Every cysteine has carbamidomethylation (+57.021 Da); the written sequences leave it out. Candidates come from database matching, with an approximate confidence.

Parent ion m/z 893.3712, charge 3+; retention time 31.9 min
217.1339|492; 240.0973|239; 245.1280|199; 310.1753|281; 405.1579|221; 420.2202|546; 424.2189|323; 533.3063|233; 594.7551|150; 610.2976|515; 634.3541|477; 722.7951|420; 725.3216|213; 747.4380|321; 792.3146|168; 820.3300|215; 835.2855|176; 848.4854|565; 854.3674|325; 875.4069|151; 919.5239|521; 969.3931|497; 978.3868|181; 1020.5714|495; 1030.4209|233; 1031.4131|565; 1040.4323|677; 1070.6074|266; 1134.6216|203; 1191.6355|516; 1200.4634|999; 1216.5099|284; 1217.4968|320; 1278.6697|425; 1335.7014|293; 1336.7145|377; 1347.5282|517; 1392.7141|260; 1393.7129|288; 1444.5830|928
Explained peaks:
* 217.1339 = int. PF-CO
* 240.0973 = b2-NH3
* 245.1280 = int. PF
* 310.1753 = y2
* 405.1579 = int. PFC
* 424.2189 = y3
* 610.2976 = y4
* 722.7951 = y11^2
* 725.3216 = y5
* 854.3674 = y6
* 969.3931 = y7
* 1030.4209 = b9-H2O
* 1031.4131 = b9-NH3
* 1040.4323 = y8
* 1200.4634 = y9
* 1216.5099 = b10-H2O
* 1217.4968 = b10-NH3
* 1347.5282 = y10
* 1444.5830 = y11
Match: QQSACKETDWPFCADEDWNYK 99%
Modified residues: only the fixed ones; Chemical formula: C116H160N30O40S2; Calculated monoisotopic mass: 2677.0850 Da; Precursor error: +2.5 ppm; Intensity explained: 55%

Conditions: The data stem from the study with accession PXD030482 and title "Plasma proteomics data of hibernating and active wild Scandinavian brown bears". Derived from Ursus arctos arctos. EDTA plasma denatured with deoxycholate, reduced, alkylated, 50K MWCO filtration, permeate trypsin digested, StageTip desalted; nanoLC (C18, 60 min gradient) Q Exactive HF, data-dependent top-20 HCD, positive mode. The sample: material: blood plasma (EDTA); extract: 50K MWCO filter permeate. The peptides result from digestion with trypsin. Peptides were fragmented with HCD and the spectra were recorded on Q Exactive HF.